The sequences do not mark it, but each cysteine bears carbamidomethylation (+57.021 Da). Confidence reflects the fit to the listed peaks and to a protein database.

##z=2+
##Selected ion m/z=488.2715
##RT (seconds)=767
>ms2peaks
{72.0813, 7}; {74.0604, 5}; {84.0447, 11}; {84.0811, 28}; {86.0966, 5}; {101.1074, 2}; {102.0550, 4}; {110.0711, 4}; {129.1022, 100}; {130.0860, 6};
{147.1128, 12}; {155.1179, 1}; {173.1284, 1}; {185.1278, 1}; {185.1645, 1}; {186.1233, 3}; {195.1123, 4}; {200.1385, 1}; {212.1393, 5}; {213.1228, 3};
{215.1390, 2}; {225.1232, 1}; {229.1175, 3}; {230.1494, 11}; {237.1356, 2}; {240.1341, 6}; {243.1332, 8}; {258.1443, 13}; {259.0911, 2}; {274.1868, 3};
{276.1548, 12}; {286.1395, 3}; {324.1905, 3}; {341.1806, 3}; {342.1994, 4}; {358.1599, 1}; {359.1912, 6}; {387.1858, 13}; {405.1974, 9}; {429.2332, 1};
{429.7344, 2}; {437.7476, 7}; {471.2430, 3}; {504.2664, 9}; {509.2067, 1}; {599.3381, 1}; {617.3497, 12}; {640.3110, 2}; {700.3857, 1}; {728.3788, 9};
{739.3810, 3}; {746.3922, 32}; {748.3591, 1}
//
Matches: {"TKELVEEK": 0.99}
PTMs: none
Mass error: +0.0 ppm
Intensity explained: 90%
Bonds covered: 7 of 7
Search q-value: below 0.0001
Protein match: Guanylate cyclase (MEDL_20073, A0A8S3RGD5)
Protein positions: 1395-1402
Precursor neutral mass: 974.528 Da
Assignments: immonium V = 72.0813 | a1 = 74.0604 | immonium E-H2O = 84.0447 | immonium K-NH3 = 84.0811 | immonium L/I = 86.0966 | immonium K = 101.1074 | immonium E = 102.0550 | y1-H2O = 129.1022 | y1-NH3 = 130.0860 | y1 = 147.1128 | b2-H2O = 212.1393 | b2-NH3 = 213.1228 | int EL-CO = 215.1390 | int EL-H2O = 225.1232 | int VE = 229.1175 | b2 = 230.1494 | int EL = 243.1332 | y2-H2O = 258.1443 | int EE = 259.0911 | y2 = 276.1548 | int ELV-H2O = 324.1905 | b3-H2O = 341.1806 | int ELV = 342.1994 | int VEE = 358.1599 | b3 = 359.1912 | y3-H2O = 387.1858 | y3 = 405.1974 | y7-NH3++ = 429.2332 | y7++ = 437.7476 | int ELVE = 471.2430 | y4 = 504.2664 | y5-H2O = 599.3381 | y5 = 617.3497 | b6 = 700.3857 | y6-H2O = 728.3788 | y6 = 746.3922

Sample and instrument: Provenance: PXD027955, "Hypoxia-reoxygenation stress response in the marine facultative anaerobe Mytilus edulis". Sampled organism(s): Mytilus edulis. Experimental condition: material: digestive gland mitochondria; extract: phosphoprotein enrichment; treatment: hypoxia-reoxygenation (10 min anoxia, 15 min reoxygenation). Protease used: trypsin. The mass spectrometer was Q Exactive.